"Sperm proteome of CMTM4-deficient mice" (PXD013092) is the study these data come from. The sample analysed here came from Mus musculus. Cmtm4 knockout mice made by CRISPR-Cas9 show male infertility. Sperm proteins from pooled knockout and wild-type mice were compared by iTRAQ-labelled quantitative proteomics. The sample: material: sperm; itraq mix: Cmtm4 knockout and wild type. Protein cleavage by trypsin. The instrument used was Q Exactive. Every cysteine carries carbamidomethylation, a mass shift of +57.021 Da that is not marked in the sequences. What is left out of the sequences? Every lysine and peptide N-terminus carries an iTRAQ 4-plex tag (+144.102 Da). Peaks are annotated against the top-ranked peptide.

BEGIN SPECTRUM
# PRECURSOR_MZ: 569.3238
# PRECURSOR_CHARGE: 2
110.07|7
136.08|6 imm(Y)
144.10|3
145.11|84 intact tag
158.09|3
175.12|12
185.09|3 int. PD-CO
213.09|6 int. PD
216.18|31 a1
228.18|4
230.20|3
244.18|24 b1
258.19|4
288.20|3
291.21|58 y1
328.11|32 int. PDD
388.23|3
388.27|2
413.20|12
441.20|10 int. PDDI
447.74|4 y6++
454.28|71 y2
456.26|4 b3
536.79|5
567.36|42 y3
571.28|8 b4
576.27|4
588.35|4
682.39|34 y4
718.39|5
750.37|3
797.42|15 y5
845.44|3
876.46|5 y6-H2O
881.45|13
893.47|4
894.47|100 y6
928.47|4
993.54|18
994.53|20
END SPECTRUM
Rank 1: VPDDIYK (0.99)
Mods: only the fixed ones
Calculated monoisotopic mass: 1136.6321 Da
Precursor error: +0.8 ppm
From protein: 26S proteasome non-ATPase regulatory subunit 2 (Psmd2, Q8VDM4)
Taxon: Mus musculus
Residues whose order the peaks leave open: none